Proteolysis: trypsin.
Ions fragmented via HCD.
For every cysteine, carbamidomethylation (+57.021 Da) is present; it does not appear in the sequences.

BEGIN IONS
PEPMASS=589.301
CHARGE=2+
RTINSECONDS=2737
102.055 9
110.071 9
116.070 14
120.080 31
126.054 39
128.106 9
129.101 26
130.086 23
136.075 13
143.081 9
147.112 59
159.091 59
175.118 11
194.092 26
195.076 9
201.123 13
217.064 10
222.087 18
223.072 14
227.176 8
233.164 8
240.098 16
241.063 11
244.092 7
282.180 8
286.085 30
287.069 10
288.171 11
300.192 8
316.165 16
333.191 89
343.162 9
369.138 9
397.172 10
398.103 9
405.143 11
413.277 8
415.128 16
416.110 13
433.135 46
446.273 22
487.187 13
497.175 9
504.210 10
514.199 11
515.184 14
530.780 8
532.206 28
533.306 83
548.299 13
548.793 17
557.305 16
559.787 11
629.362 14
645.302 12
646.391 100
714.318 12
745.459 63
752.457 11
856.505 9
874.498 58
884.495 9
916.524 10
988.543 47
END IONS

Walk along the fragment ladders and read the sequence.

Precursor: m/z 589.301; charge: 2+; neutral mass: 1176.587 Da.

y-ion series, C-terminus onward, starting at 19.018 (water plus a proton):
y1 147.112: +128.094 = K
y2 333.191: +186.079 = W
y3 446.273: +113.082 = L/I
y4 533.306: +87.033 = S
y5 646.391: +113.085 = L/I
y6 745.459: +99.068 = V
y7 874.498: +129.039 = E
y8 988.543: +114.045 = N
Going from the last y ion to the whole peptide (MH+): 189.05 = M(+15.99) with the terminal +42.01

The b series goes from the N-terminus, and its starting value is a proton (1.007):
b 433.135: +432.128 = an open gap
b 532.206: +99.071 = V

Peptide matched to the spectrum: (+42.01)-M(+15.99)NEVISLWK, computed mass 1176.585 Da. Telling L from I takes more than these masses.

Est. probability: 99%
Labelled peaks: 147.112: y1 | 333.191: y2 | 446.273: y3 | 533.306: y4 | 646.391: y5 | 745.459: y6 | 874.498: y7 | 988.543: y8 | 433.135: b3 | 532.206: b4 | 129.101: y1-18 | 130.086: y1-17 | 316.165: y2-17 | 629.362: y5-17 | 240.098: b2-64 | 286.085: b2-18 | 287.069: b2-17 | 369.138: b3-64 | 415.128: b3-18 | 416.110: b3-17 | 514.199: b4-18 | 515.184: b4-17 | 405.143: a3 | 504.210: a4 | 201.123: internal-IS | 244.092: internal-NE | 282.180: internal-VIS-18 | 300.192: internal-VIS | 343.162: internal-NEV | 413.277: internal-VISL | 102.055: imm E | 159.091: imm W